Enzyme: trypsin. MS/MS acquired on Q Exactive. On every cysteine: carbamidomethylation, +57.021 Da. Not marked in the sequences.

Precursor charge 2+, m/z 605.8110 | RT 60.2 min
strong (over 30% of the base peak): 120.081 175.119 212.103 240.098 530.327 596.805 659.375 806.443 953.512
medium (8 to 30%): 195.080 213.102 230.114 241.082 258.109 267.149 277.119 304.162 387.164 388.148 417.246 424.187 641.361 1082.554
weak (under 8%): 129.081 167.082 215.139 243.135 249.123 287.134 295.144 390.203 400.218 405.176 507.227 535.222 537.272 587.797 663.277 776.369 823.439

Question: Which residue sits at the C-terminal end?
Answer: Arginine, symbol R.

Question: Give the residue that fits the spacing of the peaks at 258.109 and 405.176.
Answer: The gap equals 147.067 and corresponds to phenylalanine (F), which has a residue mass of 147.068.

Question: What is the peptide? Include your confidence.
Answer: QEFFEIIER
Certainty: 99%
Also possible: -

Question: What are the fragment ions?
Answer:
Imm-F	120.081
y1+	175.119
int EI-CO	215.139
a2+	230.114
b2-H2O+	240.098
b2-NH3+	241.082
int EI	243.135
int EF-CO	249.123
b2+	258.109
int FF-CO	267.149
int EF	277.119
y2-NH3+	287.134
int FF	295.144
y2+	304.162
b3-H2O+	387.164
b3-NH3+	388.148
int FEI	390.203
y3-NH3+	400.218
b3+	405.176
y3+	417.246
int EFF	424.187
y4+	530.327
b4-NH3+	535.222
int FFEI	537.272
p-H2O++	596.805
y5-H2O+	641.361
y5+	659.375
b5-H2O+	663.277
b6-H2O+	776.369
y6+	806.443
y7+	953.512
y8+	1082.554